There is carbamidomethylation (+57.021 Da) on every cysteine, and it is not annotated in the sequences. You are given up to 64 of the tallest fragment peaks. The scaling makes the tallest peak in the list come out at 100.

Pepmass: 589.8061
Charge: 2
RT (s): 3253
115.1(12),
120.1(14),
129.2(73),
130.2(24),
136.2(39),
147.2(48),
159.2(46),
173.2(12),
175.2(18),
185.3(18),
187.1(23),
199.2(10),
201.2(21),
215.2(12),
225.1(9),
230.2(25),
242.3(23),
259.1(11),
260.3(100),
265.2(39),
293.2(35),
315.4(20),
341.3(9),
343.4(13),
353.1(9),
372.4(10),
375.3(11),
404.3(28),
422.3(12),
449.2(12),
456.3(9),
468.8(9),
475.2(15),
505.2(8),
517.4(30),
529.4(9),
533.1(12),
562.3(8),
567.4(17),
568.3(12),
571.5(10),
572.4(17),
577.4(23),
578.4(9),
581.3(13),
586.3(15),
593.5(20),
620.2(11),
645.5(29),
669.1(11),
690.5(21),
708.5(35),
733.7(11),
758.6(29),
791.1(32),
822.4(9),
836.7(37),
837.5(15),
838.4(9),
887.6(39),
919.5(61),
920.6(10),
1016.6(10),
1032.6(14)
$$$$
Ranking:
1. GGDIKDFADLK (high, 99%)
Modifications: none; Monoisotopic mass: 1177.5979 Da; Mass error: -0.2 ppm; Explained intensity: 43%; Measured neutral mass: 1177.598 Da; Residues the ladder does not order: F7-A8
Annotated peaks: 115.1: b2, 120.1: Imm-F, 129.2: y1-H2O, 147.2: y1, 230.2: b3, 242.3: y2-H2O, 260.3: y2, 315.4: a4, 343.4: b4, 375.3: y3, 533.1: y9^2, 586.3: b6, 593.5: y5, 690.5: y6-H2O, 708.5: y6, 836.7: y7, 837.5: y7 13C, 919.5: b9, 920.6: b9 13C, 1032.6: b10

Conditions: Protease: trypsin. MS/MS fragmentation: HCD. Low-resolution MS/MS; allow 0.5 m/z on fragment masses.